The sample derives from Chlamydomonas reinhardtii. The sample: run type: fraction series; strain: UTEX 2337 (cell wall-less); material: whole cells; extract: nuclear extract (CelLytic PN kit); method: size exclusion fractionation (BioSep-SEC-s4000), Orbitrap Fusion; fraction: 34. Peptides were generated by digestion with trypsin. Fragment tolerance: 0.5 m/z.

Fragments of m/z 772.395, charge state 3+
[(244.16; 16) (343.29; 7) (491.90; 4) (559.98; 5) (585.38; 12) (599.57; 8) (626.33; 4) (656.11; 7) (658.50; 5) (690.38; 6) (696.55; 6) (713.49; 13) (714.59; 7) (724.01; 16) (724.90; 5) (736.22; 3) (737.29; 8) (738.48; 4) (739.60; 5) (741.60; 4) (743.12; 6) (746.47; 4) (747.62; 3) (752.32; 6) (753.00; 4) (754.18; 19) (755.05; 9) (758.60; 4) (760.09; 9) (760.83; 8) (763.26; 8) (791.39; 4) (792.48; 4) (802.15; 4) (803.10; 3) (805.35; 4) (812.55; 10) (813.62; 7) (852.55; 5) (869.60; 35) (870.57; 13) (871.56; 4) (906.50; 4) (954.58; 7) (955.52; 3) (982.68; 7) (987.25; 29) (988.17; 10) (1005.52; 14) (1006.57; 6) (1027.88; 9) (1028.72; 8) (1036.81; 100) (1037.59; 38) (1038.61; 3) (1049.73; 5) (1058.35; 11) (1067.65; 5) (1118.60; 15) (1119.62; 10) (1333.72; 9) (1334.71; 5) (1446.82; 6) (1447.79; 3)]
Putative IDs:
1. AEFNDLTDVLSQLGVQNQVPK | very strong
Mods: none
Calculated mass: 2314.1805 Da
Protein: Peptidase M11 gametolysin domain-containing protein (CHLRE_03g144564v5, A8J363)
Matched peaks:
y2 244.16
y3 343.29
y9²⁺ 491.90
b10²⁺ 559.98
y5 585.38
y11²⁺ 599.57
y12²⁺ 656.11
b12-H2O²⁺ 658.50
b6 690.38
y6 713.49
y6+i 714.59
b13²⁺ 724.01
y14-H2O²⁺ 754.18
y14²⁺ 763.26
b7 791.39
b15²⁺ 802.15
y7 812.55
y8-NH3 852.55
y8 869.60
y8+i 870.57
b8 906.50
y9 982.68
b18²⁺ 987.25
b9 1005.52
b9+i 1006.57
b19²⁺ 1036.81
y19²⁺ 1058.35
b10 1118.60
b10+i 1119.62
b12 1333.72
b12+i 1334.71
b13 1446.82
b13+i 1447.79